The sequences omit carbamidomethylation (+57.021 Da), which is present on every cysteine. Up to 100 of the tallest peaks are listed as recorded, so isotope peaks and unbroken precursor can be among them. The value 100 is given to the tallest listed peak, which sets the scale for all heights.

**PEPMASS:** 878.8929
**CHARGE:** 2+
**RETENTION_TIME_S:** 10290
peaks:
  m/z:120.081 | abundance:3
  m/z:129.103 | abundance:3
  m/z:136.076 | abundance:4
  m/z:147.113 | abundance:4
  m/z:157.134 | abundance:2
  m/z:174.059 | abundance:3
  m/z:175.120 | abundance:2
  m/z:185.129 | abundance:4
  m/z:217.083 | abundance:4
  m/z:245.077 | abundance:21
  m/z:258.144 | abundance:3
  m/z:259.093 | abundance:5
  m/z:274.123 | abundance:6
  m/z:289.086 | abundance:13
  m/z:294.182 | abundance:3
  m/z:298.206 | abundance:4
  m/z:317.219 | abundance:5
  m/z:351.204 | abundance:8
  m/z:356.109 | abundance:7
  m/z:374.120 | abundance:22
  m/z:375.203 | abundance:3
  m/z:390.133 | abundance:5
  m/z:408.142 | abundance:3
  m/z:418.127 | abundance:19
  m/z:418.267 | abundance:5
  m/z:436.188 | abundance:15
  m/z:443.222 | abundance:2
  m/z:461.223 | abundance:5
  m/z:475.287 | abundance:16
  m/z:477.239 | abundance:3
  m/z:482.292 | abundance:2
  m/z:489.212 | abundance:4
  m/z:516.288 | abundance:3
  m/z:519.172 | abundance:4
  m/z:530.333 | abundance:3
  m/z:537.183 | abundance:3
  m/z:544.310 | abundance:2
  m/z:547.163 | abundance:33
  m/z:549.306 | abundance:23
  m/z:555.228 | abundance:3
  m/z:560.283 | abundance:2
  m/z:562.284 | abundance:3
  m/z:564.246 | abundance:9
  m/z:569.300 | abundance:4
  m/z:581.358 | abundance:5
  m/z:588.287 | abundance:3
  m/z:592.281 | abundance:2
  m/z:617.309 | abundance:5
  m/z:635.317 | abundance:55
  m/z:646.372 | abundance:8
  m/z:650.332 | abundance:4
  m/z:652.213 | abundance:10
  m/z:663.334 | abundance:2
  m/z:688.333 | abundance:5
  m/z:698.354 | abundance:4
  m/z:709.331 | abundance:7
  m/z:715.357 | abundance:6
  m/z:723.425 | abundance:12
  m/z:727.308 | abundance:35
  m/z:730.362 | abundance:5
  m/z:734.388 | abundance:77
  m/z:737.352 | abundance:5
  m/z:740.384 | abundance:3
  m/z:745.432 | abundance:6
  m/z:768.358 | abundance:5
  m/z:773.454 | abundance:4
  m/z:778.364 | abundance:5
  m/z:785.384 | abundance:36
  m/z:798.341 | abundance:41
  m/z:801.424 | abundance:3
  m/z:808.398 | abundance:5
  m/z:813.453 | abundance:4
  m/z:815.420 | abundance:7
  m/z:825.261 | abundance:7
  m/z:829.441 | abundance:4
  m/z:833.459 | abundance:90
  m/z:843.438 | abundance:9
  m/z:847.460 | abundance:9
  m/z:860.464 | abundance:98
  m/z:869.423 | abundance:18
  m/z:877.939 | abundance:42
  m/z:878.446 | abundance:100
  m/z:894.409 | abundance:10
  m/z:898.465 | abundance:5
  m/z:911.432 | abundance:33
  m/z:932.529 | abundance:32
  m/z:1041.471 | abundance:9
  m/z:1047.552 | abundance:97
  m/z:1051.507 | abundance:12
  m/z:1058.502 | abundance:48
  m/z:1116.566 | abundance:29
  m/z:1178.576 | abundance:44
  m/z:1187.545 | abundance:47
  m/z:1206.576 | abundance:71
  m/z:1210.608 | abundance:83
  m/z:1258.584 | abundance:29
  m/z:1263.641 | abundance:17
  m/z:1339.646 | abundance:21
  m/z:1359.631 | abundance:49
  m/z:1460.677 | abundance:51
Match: (ac)-MDEEYDVVVCGTGLK (prob. 99%)
Elemental formula: C74H117N17O28S2; Calculated monoisotopic mass: 1755.7695 Da; Error: +1.0 ppm; Backbone bonds with an ion: 13 of 14; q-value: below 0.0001; Protein: Rab GDP dissociation inhibitor (BN1205_047060, B9PUM5); Residues: 1-15
Peak annotations:
1047.552 → y10
833.459 → y8
1210.608 → y11
734.388 → y7
635.317 → y6
932.529 → y9
374.120 → int(DEE)
1339.646 → y12
418.127 → b3
475.287 → y5
289.086 → b2
356.109 → int(DEE-H2O)
825.261 → b6
317.219 → y3
390.133 → a3
418.267 → y4
617.309 → y6-H2O
147.113 → y1
136.076 → imm(Y)
174.059 → b1
129.103 → y1-H2O
408.142 → int(EYD)
537.183 → int(DEEY)
Likely interfering peptide: LALTTAEFLAYQCEK (2+, m/z 879.45): b2 185.129, y3 436.188, y4 564.246, y5 727.308, y6 798.341, b8 847.460, y7 911.432, y8 1058.502, y9 1187.545, y10 1258.584, y11 1359.631, y12 1460.677

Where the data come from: The study's record names Homo sapiens and Toxoplasma gondii RH. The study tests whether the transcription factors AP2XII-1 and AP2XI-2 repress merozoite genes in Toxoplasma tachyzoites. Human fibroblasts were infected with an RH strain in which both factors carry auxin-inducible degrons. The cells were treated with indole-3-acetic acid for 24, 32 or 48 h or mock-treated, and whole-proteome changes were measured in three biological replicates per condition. The sample: strain: RH AP2XII-1 mAID / AP2XI-2 mAID; material: infected human foreskin fibroblast cells; genotype: AP2XII-1 and AP2XI-2 conditional double knockdown (auxin-inducible degron); treatment: indole-3-acetic acid (AP2 depletion); time: 48 h; medium: DMEM with 10% fetal bovine serum. Peptides were produced with trypsin as the protease. Instrument = Q Exactive HF.